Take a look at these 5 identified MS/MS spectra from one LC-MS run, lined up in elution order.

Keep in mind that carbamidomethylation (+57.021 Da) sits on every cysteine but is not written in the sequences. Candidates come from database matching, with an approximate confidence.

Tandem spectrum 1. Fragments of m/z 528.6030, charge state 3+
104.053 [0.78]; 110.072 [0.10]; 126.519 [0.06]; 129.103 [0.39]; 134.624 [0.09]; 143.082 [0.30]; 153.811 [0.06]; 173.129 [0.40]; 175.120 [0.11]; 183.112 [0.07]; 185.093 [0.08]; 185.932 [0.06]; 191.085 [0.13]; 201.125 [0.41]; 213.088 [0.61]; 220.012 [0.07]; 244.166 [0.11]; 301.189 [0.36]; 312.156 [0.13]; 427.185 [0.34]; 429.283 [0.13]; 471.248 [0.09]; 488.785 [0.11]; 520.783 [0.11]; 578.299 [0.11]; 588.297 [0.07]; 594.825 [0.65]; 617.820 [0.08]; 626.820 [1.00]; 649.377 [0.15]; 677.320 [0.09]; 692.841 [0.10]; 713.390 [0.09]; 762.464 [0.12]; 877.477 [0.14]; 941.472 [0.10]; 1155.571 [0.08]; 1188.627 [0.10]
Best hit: ISMPDVDLHM[Oxidation]KGPK
Est. probability: 0.99
Ion assignments:
- imm(M), 104.053
- imm(H), 110.072
- y1-H2O, 129.103
- a2, 173.129
- b2-H2O, 183.112
- internal PD-CO, 185.093
- b2, 201.125
- internal PD, 213.088
- y2, 244.166
- y3, 301.189
- internal PDV, 312.156
- internal PDVD, 427.185
- y4, 429.283
- y8++, 471.248
- y9-CH4SO++, 488.785
- y9++, 520.783
- y10++, 578.299
- y11-CH4SO++, 594.825
- y11-H2O++, 617.820
- y11++, 626.820
- y6-CH4SO, 649.377
- y6, 713.390
- y7-CH4SO, 762.464
- y10, 1155.571

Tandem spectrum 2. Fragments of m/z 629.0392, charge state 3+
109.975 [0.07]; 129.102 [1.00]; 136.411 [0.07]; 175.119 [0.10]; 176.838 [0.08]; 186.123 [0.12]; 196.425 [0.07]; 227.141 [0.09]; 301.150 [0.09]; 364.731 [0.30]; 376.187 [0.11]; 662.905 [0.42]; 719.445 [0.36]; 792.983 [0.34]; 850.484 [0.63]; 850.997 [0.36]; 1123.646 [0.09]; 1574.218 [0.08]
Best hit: GKDFLALALLDGRVQLR
Est. probability: 0.90
Ion assignments:
- y1, 175.119
- b2, 186.123
- b3, 301.150
- y6++, 364.731
- internal DFL, 376.187
- y12++, 662.905
- y13++, 719.445
- y14++, 792.983
- y15++, 850.484
- y10-NH3, 1123.646

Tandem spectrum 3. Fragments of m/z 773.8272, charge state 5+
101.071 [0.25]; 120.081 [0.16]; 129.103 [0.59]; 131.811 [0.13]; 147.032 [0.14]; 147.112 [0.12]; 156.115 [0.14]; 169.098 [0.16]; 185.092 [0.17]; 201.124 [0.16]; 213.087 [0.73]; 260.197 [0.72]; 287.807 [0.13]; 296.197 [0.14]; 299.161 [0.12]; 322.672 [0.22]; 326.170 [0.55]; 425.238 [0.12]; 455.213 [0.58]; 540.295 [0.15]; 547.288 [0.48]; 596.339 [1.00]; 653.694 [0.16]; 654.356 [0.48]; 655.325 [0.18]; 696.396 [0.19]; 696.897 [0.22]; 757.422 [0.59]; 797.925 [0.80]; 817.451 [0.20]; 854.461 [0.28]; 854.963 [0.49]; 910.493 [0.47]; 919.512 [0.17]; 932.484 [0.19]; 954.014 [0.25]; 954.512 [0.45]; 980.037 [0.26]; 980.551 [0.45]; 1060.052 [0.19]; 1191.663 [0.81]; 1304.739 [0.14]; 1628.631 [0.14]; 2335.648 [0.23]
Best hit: FKAEAPLPSPKLEGELQAPDLELSLPAIHVEGLDIK
Est. probability: 0.90
Ion assignments:
- imm(Q), 101.071
- imm(F), 120.081
- y1-H2O, 129.103
- y1, 147.112
- internal AP, 169.098
- internal PS, 185.092
- internal LS, 201.124
- internal PD, 213.087
- y2, 260.197
- b6++, 322.672
- internal PDL, 326.170
- internal PDLE, 455.213
- b5, 547.288
- y11++, 596.339
- y18+++, 653.694
- internal PDLELS, 655.325
- y13++, 696.396
- y13++ iso1, 696.897
- b7, 757.422
- b15++, 797.925
- y15++, 817.451
- b8, 854.461
- y8, 910.493
- b18++, 954.014
- b18++ iso1, 954.512
- y18++, 980.037
- b20++, 1060.052
- y11, 1191.663
- y12, 1304.739

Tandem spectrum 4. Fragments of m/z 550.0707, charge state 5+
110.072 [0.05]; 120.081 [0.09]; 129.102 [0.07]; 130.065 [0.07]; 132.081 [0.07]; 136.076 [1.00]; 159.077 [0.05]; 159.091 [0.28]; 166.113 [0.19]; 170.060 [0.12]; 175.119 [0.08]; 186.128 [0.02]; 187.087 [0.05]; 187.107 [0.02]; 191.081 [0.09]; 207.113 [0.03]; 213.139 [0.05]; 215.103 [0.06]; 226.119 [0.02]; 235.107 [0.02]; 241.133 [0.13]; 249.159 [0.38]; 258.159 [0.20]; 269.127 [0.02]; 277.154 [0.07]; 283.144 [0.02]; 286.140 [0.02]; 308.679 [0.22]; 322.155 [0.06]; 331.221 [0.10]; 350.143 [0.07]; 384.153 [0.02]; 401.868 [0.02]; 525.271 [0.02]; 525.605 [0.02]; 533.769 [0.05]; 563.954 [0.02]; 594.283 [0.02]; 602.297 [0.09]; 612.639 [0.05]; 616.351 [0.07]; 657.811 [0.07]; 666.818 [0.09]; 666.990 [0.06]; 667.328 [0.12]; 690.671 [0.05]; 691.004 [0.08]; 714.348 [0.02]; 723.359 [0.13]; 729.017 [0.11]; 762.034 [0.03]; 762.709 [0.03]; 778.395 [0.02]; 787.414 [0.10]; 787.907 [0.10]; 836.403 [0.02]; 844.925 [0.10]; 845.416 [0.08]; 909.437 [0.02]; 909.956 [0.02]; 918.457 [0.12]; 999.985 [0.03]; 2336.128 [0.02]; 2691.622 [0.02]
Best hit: LYWVDAYFDKIEHSTFDGLDRR
Est. probability: 0.99
Ion assignments:
- imm(H), 110.072
- imm(F), 120.081
- imm(Y), 136.076
- imm(W), 159.091
- y2++, 166.113
- y1, 175.119
- internal VD-CO, 187.107
- internal AY-CO, 207.113
- internal VD, 215.103
- internal AY, 235.107
- a2, 249.159
- b2, 277.154
- internal VDA, 286.140
- y5++, 308.679
- y2, 331.221
- y10+++, 401.868
- y13+++, 525.271
- y13+++ iso1, 525.605
- y9++, 533.769
- y10++, 602.297
- y15+++, 612.639
- y5, 616.351
- y11-H2O++, 657.811
- y11++, 666.818
- y16+++, 666.990
- y16+++ iso1, 667.328
- y17+++, 690.671
- y17+++ iso1, 691.004
- y6-NH3, 714.348
- y12++, 723.359
- y18+++, 729.017
- y19+++, 762.034
- y13-H2O++, 778.395
- y13++, 787.414
- y14-NH3++, 836.403
- y14++, 844.925
- y15-H2O++, 909.437
- y15-NH3++, 909.956
- y15++, 918.457
- y16++, 999.985

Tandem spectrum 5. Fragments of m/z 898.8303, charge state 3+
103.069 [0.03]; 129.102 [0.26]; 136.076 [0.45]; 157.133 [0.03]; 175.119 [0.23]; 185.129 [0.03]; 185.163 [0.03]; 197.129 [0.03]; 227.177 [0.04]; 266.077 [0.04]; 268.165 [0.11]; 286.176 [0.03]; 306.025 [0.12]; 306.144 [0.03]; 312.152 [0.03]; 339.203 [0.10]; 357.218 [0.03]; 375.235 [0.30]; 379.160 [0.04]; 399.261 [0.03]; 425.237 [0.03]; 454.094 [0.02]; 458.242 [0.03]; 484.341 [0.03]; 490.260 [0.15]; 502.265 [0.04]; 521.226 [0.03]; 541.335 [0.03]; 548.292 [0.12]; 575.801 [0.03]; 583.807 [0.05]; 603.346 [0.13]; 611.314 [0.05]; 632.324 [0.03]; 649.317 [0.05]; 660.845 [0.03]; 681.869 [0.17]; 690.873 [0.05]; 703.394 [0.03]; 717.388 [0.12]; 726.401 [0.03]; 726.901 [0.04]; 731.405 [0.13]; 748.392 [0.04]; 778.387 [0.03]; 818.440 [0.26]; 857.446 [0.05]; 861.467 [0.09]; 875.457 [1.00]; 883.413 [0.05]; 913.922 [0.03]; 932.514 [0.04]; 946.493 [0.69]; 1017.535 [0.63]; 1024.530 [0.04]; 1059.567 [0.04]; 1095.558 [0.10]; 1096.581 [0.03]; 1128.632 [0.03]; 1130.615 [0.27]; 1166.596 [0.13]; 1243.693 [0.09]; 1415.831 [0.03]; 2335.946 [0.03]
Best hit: LVKYDELYAALTALLAAGSQLDTVR
Est. probability: 0.99
Ion assignments:
- imm(Y), 136.076
- internal AL-CO, 157.133
- y1, 175.119
- internal AL, 185.129
- a2, 185.163
- internal LL, 227.177
- internal ALT-H2O, 268.165
- internal ALT, 286.176
- internal YAA, 306.144
- y3-H2O, 357.218
- y3, 375.235
- internal LTAL, 399.261
- y4, 490.260
- internal YDEL, 521.226
- b9++, 548.292
- b10++, 583.807
- y5, 603.346
- b12-H2O++, 681.869
- b12++, 690.873
- b13-H2O++, 717.388
- b13++, 726.401
- b13++ iso1, 726.901
- y6, 731.405
- b6, 748.392
- y7, 818.440
- y8-H2O, 857.446
- b7, 861.467
- y8, 875.457
- y9, 946.493
- y10, 1017.535
- b8, 1024.530
- b9, 1095.558
- y11, 1130.615
- b10, 1166.596
- y12, 1243.693

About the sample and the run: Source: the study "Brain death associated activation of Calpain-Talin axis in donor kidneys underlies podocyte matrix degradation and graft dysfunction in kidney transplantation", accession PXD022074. The analysed material came from Homo sapiens. Sample details: run type: fraction series; material: kidney cortex biopsy, pooled; fraction: gel slice 01. The digest was prepared with trypsin. Instrument = Q Exactive HF.